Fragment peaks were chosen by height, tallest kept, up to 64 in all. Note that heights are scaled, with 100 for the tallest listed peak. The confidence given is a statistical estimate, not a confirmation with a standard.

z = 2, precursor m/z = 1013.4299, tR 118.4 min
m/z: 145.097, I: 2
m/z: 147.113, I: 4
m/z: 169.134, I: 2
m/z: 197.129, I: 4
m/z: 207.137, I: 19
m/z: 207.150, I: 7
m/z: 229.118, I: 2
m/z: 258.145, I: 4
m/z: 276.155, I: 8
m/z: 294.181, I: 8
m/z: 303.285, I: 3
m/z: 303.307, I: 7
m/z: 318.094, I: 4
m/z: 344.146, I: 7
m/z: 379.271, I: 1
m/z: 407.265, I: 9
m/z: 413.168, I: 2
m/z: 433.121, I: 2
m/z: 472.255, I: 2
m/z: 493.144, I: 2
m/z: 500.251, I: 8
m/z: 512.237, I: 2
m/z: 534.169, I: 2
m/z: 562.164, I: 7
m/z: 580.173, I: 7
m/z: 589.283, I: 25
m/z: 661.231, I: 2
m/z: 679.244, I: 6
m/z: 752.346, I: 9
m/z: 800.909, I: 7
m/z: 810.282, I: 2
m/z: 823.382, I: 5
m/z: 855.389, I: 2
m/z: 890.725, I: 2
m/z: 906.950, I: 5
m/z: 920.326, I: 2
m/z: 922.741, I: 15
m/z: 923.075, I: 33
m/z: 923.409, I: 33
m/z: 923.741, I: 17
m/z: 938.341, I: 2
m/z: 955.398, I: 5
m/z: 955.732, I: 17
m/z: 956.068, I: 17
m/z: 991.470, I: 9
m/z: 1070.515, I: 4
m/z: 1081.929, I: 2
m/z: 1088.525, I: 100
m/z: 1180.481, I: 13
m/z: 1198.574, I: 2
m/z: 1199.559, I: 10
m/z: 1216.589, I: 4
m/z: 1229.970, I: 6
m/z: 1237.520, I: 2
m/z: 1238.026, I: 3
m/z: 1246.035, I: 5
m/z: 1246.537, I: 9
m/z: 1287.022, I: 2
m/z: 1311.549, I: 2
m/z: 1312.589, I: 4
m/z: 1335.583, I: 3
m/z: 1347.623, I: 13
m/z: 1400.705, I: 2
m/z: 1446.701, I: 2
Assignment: VEDC(+45.99)SVMQPPAAYPEESK
Probability: 0.95
Calculated monoisotopic mass: 2024.8530 Da | Error: -3.8 ppm | Explained intensity: 44% | Source protein: Zinc finger and BTB domain containing 10 (Zbtb10, E9Q8X5) | Residues: 587-604 | Species: Mus musculus
What each peak is: y1 (147.113), y5 (589.283), y6 (752.346), y7 (823.382), y9 (991.470), y10 (1088.525), y11 (1216.589), y12 (1347.623), y13 (1446.701), b2 (229.118), b3 (344.146), b4 (493.144), b5 (580.173), b6 (679.244), b7 (810.282), b8 (938.341), y10-H2O (1070.515), y11-H2O (1198.574), y11-NH3 (1199.559), b5-H2O (562.164), b6-H2O (661.231), b8-H2O (920.326), internal PPAAY (500.251)

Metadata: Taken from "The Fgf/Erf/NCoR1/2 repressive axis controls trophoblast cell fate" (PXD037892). Taxon: Mus musculus. Enzyme: trypsin. The fragmentation method was HCD.